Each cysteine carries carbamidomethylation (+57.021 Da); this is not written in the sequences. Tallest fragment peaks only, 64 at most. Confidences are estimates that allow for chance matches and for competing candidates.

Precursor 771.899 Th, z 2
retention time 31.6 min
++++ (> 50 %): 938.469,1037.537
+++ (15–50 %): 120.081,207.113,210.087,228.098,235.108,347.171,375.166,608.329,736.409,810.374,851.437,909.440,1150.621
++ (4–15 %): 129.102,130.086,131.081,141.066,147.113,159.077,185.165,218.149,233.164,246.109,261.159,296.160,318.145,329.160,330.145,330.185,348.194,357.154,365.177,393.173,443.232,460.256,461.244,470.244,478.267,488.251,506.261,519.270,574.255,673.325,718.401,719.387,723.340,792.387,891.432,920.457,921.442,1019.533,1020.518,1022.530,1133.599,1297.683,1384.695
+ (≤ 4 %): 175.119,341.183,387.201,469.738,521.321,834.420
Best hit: GTSFLVSDQSRFAK (firm)
Modifications: none
Formula: C68H107N19O22
Fragment matches: 938.469 = y8, 1037.537 = y9, 736.409 = y6, 228.098 = b3-H2O, 1150.621 = y10, 120.081 = immonium F, 375.166 = b4-H2O, 235.108 = int. SF, 207.113 = int. SF-CO, 851.437 = y7, 921.442 = y8-NH3, 348.194 = y3-NH3, 233.164 = int. FL-CO, 261.159 = int. FL, 129.102 = y1-H2O, 1020.518 = y9-NH3, 719.387 = y6-NH3, 159.077 = b2, 478.267 = a5, 920.457 = y8-H2O, 1297.683 = y11, 488.251 = b5-H2O, 147.113 = y1, 246.109 = b3, 1019.533 = y9-H2O, 393.173 = b4, 141.066 = b2-H2O, 519.270 = y9++, 718.401 = y6-H2O, 131.081 = a2, 1133.599 = y10-NH3, 130.086 = y1-NH3, 506.261 = b5, 218.149 = y2, 521.321 = y4, 469.738 = y8++

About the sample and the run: The sample: run type: standard. The peptide ions were fragmented by HCD. Sample: chemically synthesised peptides.